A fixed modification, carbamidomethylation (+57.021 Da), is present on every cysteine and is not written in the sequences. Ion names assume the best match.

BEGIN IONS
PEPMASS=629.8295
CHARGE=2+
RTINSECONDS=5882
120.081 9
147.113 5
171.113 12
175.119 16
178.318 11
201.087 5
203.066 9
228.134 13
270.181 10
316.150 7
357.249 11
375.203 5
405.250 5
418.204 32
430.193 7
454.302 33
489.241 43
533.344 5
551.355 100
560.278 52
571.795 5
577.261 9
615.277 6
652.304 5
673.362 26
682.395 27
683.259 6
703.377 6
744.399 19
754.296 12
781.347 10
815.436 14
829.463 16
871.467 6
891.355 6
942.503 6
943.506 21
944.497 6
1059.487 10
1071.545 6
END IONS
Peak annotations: immonium F 120.081, y1 147.113, b2 203.066, int(LN) 228.134, b3 316.150, y3 357.249, int(LNF) 375.203, int(PPPL) 405.250, b4 430.193, y4 454.302, y5 551.355, b5 577.261, y6 682.395, y7 829.463, y8 943.506
Top candidate: SDLNFMPPPLK, probability 99%
Mods: none | Neutral mass: 1257.644 Da | Stretches of unproven order: S1-D2, P9-L10

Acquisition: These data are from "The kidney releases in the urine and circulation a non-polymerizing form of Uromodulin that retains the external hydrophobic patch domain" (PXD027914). Sample details: organism: Homo sapiens; method: Orbitrap Fusion Lumos, trypsin digest, EThcD. Protease used: trypsin. Fragmentation: HCD.